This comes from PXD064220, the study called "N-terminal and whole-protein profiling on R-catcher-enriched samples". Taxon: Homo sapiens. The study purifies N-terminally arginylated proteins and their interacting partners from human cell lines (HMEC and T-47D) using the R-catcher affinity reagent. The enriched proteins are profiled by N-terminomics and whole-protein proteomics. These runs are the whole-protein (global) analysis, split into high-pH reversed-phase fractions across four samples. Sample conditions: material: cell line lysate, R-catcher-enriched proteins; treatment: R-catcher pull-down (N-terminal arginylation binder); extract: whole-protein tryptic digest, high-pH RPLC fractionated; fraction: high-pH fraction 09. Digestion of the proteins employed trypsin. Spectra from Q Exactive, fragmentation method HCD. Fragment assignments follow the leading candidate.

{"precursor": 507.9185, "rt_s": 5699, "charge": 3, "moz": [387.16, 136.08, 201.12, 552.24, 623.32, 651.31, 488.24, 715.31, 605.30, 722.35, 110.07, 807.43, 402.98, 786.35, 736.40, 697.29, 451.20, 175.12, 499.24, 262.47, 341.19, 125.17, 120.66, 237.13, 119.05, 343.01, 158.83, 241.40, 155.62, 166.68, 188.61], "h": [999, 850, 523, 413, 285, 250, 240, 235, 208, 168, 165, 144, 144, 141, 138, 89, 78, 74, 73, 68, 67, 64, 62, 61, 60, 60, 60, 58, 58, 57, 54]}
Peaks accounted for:
mz,ion
175.12,y1
451.20,y3
552.24,y4
715.31,y5
786.35,y6
623.32,b6
736.40,b7
807.43,b8
488.24,y4-CH4SO
651.31,y5-CH4SO
697.29,y5-H2O
722.35,y6-CH4SO
605.30,b6-H2O
201.12,a2
237.13,internal VH
110.07,immonium H
136.08,immonium Y
Candidate: DIVHSALAYTM(ox)ER
Confidence in the match: 99%
Molecular formula: C65H104N18O22S; Theoretical neutral mass: 1520.7293 Da; Share of listed intensity explained: 68%; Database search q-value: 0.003; Protein: Glutamate dehydrogenase 2, mitochondrial (GLUD2, P49448); Location: 504-516; Protein's organism: Homo sapiens; Stretches of unproven order: D1-A6, M11-E12